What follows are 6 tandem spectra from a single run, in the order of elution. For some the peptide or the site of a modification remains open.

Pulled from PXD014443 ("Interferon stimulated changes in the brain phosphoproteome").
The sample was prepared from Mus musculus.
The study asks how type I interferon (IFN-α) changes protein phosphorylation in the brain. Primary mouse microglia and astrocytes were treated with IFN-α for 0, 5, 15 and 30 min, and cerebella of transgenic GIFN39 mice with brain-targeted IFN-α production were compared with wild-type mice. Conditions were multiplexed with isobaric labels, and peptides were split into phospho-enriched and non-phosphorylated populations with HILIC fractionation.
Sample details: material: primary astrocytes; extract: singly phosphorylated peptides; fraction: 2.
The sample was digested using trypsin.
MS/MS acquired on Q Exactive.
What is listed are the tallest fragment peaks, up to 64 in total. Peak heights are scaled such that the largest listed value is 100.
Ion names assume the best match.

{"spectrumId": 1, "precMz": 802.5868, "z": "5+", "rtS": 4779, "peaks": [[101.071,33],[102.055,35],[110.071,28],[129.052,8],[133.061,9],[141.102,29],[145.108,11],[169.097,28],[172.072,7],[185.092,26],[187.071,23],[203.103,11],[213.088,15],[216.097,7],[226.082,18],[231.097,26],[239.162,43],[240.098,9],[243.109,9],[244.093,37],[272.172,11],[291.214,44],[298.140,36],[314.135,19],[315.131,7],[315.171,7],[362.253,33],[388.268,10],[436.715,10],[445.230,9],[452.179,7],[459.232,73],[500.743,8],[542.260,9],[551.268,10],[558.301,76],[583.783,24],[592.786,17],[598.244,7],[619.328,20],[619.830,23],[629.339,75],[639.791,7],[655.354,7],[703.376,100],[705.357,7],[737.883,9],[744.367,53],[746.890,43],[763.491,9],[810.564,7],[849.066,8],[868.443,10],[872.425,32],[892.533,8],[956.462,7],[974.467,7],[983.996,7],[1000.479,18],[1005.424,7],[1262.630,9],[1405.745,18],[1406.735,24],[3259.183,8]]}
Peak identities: {"y1": 291.21, "y2": 362.25, "y4": 763.49, "y5": 892.53, "y8++": 619.33, "y10": 1405.75, "y10++": 703.38, "y11++": 746.89, "b3": 459.23, "b4": 558.30, "b5": 629.34, "b6": 744.37, "b7": 872.43, "b8": 1000.48, "y11-H2O++": 737.88, "y15-NH3++": 974.47, "int(PA-CO)": 141.10, "int(PA)": 169.10, "int(SP)": 185.09, "int(AD)": 187.07, "int(TT)": 203.10, "int(TE-H2O)": 213.09, "int(QS)": 216.10, "int(TE)": 231.10, "int(NQ)": 243.11, "int(DQ)": 244.09, "int(PAE)": 298.14, "int(ADQ)": 315.13, "int(TTEL)": 445.23, "imm. Q": 101.07, "imm. E": 102.06, "intact tag": 145.11, "y8++ isotope": 619.83}
Putative peptide: [+144.1021]-QADVADQQTTELPAEN[+0.9840]GETENQSPASEEEK[+144.1021]EAK[+144.1021] as its M+2 isotope
Conf.: less likely
Competing matches: [+144.1021]-QADVADQQTTELPAENGETENQSPASEEEK[+144.1021]EAK[+144.1021] as its M+3 isotope [less likely]; [+144.1021]-QADVADQQTTELPAENGETEN[+0.9840]QSPASEEEK[+144.1021]EAK[+144.1021] as its M+2 isotope [less likely]; [+144.1021]-QADVADQQTTELPAENGETENQ[+0.9840]SPASEEEK[+144.1021]EAK[+144.1021] as its M+2 isotope [less likely]
From protein: Non-histone chromosomal protein HMG-14 (Hmgn1, P18608)

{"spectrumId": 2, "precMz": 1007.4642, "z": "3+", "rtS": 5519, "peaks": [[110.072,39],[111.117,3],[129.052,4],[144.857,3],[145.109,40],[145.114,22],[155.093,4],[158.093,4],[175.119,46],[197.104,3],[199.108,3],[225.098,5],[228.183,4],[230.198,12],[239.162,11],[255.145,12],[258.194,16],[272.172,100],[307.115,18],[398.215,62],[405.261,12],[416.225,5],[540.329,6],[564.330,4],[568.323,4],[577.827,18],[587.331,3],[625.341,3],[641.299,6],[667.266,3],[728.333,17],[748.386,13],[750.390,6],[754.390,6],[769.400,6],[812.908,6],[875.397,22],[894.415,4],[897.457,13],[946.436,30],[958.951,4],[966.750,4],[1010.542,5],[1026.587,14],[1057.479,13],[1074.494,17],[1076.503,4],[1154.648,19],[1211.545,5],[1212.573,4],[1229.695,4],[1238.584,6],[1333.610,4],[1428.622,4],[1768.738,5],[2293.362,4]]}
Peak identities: {"y1": 175.12, "y2": 272.17, "y4": 416.23, "b1": 258.19, "b2": 405.26, "b3": 568.32, "b4": 625.34, "b5": 754.39, "b6": 1026.59, "b7": 1154.65, "b7++": 577.83, "b10++": 748.39, "b11++": 812.91, "y1-NH3": 158.09, "y2-NH3": 255.15, "y4-H2O": 398.22, "y6-NH3": 641.30, "y7-NH3": 728.33, "y8-NH3": 875.40, "y9-NH3": 946.44, "y10-NH3": 1074.49, "a1": 230.20, "a3": 540.33, "int(GEK[+144.1021]Q)": 587.33, "imm. H": 110.07, "intact tag": 145.11}
Putative peptide: [+144.1021]-IFYGEK[+144.1021]QPEDES[+79.9663]HQAFSQNGSPR as its M+1 isotope
Conf.: about even
Competing matches: [+144.1021]-IFYGEK[+144.1021]QPEDES[+79.9663]HQAFSQN[+0.9840]GSPR [about even]; [+144.1021]-IFYGEK[+144.1021]QPEDES[+79.9663]HQ[+0.9840]AFSQNGSPR [less likely]
From protein: Membrane-associated guanylate kinase, WW and PDZ domain-containing protein 3 (Magi3, Q9EQJ9)

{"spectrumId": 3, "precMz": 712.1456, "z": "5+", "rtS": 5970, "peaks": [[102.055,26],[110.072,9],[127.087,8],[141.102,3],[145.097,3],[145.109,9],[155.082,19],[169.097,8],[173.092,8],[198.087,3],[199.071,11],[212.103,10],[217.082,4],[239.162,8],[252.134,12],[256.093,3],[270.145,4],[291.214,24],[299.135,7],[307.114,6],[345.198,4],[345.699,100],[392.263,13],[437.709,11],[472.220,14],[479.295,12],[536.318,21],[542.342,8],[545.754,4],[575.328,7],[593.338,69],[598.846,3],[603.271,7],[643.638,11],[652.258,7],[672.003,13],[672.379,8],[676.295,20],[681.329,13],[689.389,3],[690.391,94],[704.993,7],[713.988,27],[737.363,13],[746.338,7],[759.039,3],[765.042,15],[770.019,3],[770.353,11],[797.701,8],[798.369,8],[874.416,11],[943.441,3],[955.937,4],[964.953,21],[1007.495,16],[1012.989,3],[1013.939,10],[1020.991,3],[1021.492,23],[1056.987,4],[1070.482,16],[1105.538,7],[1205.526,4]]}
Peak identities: {"y1": 291.21, "y2": 392.26, "y3": 479.30, "y4": 536.32, "y5": 593.34, "y6": 690.39, "y6++": 345.70, "b6": 874.42, "b6++": 437.71, "b9++": 652.26, "b14++": 1013.94, "b14+++": 676.30, "b15++": 1070.48, "b15+++": 713.99, "b16+++": 746.34, "b17+++": 770.02, "y5-H2O": 575.33, "y6-H2O": 672.38, "b7-H3PO4": 943.44, "b7-H3PO4++": 472.22, "b8-H3PO4++": 545.75, "b9-H3PO4": 1205.53, "b9-H3PO4++": 603.27, "b14-H3PO4++": 964.95, "b15-H3PO4++": 1021.49, "b17-H3PO4++": 1105.54, "int(PG-CO)": 127.09, "int(PA-CO)": 141.10, "int(AT-CO)": 145.10, "int(PG)": 155.08, "int(PA)": 169.10, "int(AT)": 173.09, "int(SE-H2O)": 199.07, "int(PGG)": 212.10, "int(SE)": 217.08, "int(PAT-H2O)": 252.13, "int(PAT)": 270.15, "int(PGGS)": 299.14, "imm. E": 102.06, "intact tag": 145.11, "b17+++ isotope": 770.35}
Putative peptide: [+144.1021]-SQNREDS[+79.9663]FDYSK[+144.1021]SNLPATAGSEIPGGSTK[+144.1021] as its M+1 isotope
Conf.: almost certain
Monoisotopic mass: 3554.6892 Da
Cleavages seen: 12 of 28
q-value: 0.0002
From protein: Tight junction protein 2 (Tjp2, Q9Z0U1)
Stretches of unproven order: S1-D6, S7-D9, Y10-N14, T18-I23

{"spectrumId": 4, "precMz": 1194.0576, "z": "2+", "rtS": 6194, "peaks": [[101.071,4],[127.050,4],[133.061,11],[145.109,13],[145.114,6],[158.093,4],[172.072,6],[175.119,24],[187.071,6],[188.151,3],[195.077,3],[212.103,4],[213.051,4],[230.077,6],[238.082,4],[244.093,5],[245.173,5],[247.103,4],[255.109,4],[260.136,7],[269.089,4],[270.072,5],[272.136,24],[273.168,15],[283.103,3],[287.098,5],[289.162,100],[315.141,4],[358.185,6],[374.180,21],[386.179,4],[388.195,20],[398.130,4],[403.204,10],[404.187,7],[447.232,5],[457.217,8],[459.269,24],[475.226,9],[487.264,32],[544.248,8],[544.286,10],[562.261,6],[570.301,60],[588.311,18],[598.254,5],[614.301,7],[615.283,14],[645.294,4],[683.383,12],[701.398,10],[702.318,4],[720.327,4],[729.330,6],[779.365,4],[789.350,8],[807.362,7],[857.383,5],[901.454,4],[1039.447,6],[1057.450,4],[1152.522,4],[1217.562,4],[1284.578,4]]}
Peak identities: {"y1": 175.12, "y2": 289.16, "y3": 404.19, "y5": 615.28, "y6": 729.33, "y7": 857.38, "y10": 1217.56, "b1": 273.17, "b2": 388.20, "b3": 475.23, "b4": 562.26, "b6": 720.33, "b7": 807.36, "b9": 1057.45, "b11": 1284.58, "y1-NH3": 158.09, "y2-NH3": 272.14, "y3-H2O": 386.18, "y5-NH3": 598.25, "b3-H2O": 457.22, "b4-H2O": 544.25, "b5-H2O": 645.29, "b6-H2O": 702.32, "b7-H2O": 789.35, "b9-H2O": 1039.45, "b10-H2O": 1152.52, "a1": 245.17, "a3": 447.23, "a7": 779.37, "int(NP)": 212.10, "int(NN[+0.9840])": 230.08, "imm. Q": 101.07, "intact tag": 145.11}
Putative peptide: [+144.1021]-QDSSTGSYSINFVQNPNN[+0.9840]NR
Conf.: highly likely
Monoisotopic mass: 2386.0907 Da
Cleavages seen: 15 of 19
From protein: Tetratricopeptide repeat protein 1 (Ttc1, Q91Z38)
Stretches of unproven order: T5-G6, Y8-S9, F12-V13, P16-N17

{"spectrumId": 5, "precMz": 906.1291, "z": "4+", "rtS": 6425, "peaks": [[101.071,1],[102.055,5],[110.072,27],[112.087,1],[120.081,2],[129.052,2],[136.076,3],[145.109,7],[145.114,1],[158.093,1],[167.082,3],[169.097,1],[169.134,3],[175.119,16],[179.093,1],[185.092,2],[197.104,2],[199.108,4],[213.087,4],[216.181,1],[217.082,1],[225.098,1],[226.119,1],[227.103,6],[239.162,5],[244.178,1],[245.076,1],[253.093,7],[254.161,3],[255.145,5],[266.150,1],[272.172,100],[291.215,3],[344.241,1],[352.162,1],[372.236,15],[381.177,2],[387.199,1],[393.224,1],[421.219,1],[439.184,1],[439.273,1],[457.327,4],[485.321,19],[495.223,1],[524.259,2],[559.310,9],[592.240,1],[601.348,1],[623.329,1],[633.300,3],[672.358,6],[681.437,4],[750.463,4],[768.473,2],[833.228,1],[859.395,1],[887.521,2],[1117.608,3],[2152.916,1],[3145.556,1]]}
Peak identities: {"y1": 175.12, "y2": 272.17, "y3": 387.20, "y4": 524.26, "y5": 623.33, "b1": 244.18, "b2": 372.24, "b3": 485.32, "b5": 681.44, "b6": 768.47, "b9": 1117.61, "b9++": 559.31, "b11++": 672.36, "y1-NH3": 158.09, "y2-H2O": 254.16, "y2-NH3": 255.15, "b6-H2O": 750.46, "b7-H2O": 887.52, "a1": 216.18, "a2": 344.24, "a3": 457.33, "int(PD-CO)": 185.09, "int(SH-CO)": 197.10, "int(PE-CO)": 199.11, "int(PD)": 213.09, "int(ED-CO)": 217.08, "int(SH)": 225.10, "int(PE)": 227.10, "int(ED)": 245.08, "int(HD)": 253.09, "int(VHD)": 352.16, "int(PVSH)": 421.22, "int(PDPE)": 439.18, "int(EEVH)": 495.22, "int(PVSHPD)": 633.30, "imm. Q": 101.07, "imm. E": 102.06, "imm. H": 110.07, "imm. R-NH3": 112.09, "imm. Y": 136.08, "intact tag": 145.11}
Putative peptide: [+144.1021]-VQIPVSHPDPEPVS[+79.9663]DNEDDSY[+79.9663]DEEVHDPR as its M+1 isotope
Conf.: less likely
Competing matches: [+144.1021]-VQIPVSHPDPEPVSDNEDDS[+79.9663]Y[+79.9663]DEEVHDPR as its M+1 isotope [less likely]; [+144.1021]-VQIPVSHPDPEPVS[+79.9663]DNEDDS[+79.9663]YDEEVHDPR as its M+1 isotope [less likely]
From protein: Tight junction protein 1 (Tjp1, P39447)

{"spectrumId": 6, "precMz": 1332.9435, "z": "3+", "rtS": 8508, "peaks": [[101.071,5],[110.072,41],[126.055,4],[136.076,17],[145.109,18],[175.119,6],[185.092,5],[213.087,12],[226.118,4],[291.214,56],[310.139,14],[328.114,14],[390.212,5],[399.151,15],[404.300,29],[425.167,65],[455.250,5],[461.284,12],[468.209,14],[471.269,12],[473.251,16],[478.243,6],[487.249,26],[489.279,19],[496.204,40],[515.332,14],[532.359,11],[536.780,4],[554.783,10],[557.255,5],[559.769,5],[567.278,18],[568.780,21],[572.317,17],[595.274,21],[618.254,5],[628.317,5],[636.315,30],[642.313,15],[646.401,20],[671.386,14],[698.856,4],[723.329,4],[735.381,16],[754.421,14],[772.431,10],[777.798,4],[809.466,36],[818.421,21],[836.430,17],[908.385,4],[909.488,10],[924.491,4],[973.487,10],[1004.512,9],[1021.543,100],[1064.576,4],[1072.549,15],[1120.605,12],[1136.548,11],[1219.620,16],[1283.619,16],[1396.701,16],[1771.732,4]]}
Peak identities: {"y1": 291.21, "y2": 404.30, "y3": 532.36, "y4": 646.40, "y5": 809.47, "y6": 924.49, "y7": 1021.54, "y8": 1120.61, "b3": 390.21, "b4": 489.28, "b5": 636.32, "b6": 735.38, "b7": 836.43, "b8": 973.49, "b8++": 487.25, "b9": 1136.55, "b9++": 568.78, "b10": 1283.62, "b10++": 642.31, "b11": 1396.70, "b11++": 698.86, "y3-NH3": 515.33, "y7-NH3": 1004.51, "b4-H2O": 471.27, "b5-CH4SO": 572.32, "b6-CH4SO": 671.39, "b7-CH4SO": 772.43, "b7-H2O": 818.42, "b8-CH4SO": 909.49, "b8-H2O++": 478.24, "b9-CH4SO": 1072.55, "b9-H2O++": 559.77, "b10-CH4SO": 1219.62, "a4": 461.28, "int(PD-CO)": 185.09, "int(PD)": 213.09, "int(PPD)": 310.14, "int(PDD)": 328.11, "int(PDDA)": 399.15, "int(PPDD)": 425.17, "int(PPDDA)": 496.20, "int(PPDDAV)": 595.27, "int(PDYNQ)": 618.25, "imm. Q": 101.07, "imm. H": 110.07, "imm. Y": 136.08, "intact tag": 145.11}
Putative peptide: [+144.1021]-GTSVM[+15.9949]VTHYFLPPDDAVQSDDDS[+79.9663]GTVPDYNQLK[+144.1021] as its M+1 isotope
Conf.: about even
Competing matches: [+144.1021]-GTSVM[+15.9949]VTHYFLPPDDAVQS[+79.9663]DDDSGTVPDYNQLK[+144.1021] as its M+1 isotope [less likely]; [+144.1021]-GTSVM[+15.9949]VTHYFLPPDDAVQSDDDSGT[+79.9663]VPDYNQLK[+144.1021] as its M+1 isotope [less likely]
From protein: Host cell factor 1 (Hcfc1, Q61191)